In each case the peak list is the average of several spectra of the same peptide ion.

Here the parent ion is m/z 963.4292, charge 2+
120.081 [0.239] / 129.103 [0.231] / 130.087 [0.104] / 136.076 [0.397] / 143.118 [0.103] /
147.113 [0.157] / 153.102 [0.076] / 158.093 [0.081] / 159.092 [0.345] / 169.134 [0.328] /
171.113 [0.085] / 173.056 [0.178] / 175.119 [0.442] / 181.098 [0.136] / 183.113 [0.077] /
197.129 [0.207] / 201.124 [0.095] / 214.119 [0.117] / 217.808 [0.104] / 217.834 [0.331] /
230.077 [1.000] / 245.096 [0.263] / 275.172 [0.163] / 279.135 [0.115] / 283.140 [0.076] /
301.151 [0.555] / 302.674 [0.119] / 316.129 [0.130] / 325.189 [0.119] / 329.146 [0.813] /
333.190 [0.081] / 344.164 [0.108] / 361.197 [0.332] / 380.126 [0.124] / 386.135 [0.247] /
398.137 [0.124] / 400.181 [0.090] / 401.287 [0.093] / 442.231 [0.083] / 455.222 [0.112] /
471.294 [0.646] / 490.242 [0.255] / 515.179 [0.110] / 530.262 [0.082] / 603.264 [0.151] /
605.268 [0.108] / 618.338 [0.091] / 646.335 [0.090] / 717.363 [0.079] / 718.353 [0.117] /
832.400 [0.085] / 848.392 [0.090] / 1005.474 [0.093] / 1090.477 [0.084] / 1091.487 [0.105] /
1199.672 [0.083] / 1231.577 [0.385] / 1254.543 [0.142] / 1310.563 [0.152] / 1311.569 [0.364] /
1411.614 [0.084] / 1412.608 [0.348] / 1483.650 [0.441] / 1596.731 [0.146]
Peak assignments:
- y1, 175.119
- y2, 361.197
- y3, 490.242
- y4, 605.268
- y5, 718.353
- y8, 1090.477
- y10, 1310.563
- b2, 173.056
- b3, 230.077
- b4, 329.146
- b5, 442.231
- y1-NH3, 158.093
- a4, 301.151
- int. GGV, 214.119
- imm. Y, 136.076
- imm. W, 159.092
- y8 iso1, 1091.487
Potential peptides:
* DGGVIAS(+15.99)GYNEELDEWR, probability 0.99
Calculated monoisotopic mass: 1924.8439 Da
Taxon: Escherichia coli
Residues whose order the peaks leave open: D1-G2, A6-S7, G8-Y9, N10-E12

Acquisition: Taxonomy: Escherichia coli. For these spectra the fragmentation method was HCD.